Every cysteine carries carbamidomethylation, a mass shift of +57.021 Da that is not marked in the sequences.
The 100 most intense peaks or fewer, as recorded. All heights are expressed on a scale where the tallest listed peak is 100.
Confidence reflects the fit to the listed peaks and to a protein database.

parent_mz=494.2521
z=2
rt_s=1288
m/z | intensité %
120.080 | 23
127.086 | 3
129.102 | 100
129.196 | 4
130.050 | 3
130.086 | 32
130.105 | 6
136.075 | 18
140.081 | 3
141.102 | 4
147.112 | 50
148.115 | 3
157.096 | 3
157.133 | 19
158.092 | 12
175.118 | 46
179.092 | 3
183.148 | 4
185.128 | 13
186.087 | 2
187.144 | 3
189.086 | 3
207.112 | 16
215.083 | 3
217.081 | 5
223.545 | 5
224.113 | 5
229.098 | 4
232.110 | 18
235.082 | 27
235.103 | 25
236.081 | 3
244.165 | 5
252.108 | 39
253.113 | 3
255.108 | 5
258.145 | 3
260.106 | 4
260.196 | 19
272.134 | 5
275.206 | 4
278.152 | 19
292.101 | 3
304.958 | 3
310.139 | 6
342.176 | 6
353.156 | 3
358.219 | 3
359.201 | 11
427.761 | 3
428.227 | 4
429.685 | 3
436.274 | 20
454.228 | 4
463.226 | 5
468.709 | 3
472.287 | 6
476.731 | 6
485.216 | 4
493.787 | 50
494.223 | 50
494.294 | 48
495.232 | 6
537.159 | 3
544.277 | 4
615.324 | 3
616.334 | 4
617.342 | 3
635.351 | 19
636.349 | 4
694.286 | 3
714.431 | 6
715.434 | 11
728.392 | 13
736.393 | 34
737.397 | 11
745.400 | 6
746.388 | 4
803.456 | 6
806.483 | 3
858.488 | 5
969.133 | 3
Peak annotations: y1 +R (175.118) | y3 +PS (359.201) | y4 +L (472.287) | y5 +Y (635.351) | y6 +T (736.393) | b2 +NH (252.108) | b3 +T (353.156) | y1-17 (158.092) | y3-17 (342.176) | y7-18^2 (428.227) | b2-17 (235.082) | a2 (224.113) | imm(Y) (136.075) | b2 M+1 (253.113) | y5 M+1 (636.349) | y6 M+1 (737.397)
Candidate: NHTYLPSR
Estimated probability: 0.98
Molecular formula: C43H66N14O13
Precursor mass error: -3.8 ppm
Matched intensity: 26%
Organism: Mus musculus
Observed mass: 986.490 Da
Order not shown by the fragments: N1-H2, P6-S7

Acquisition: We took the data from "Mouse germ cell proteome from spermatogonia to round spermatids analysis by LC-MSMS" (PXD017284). Origin (species): Mus musculus. Sample conditions: material: male germ cells; fraction: fraction 3. Proteolysis: trypsin. Acquired on Q Exactive HF with HCD.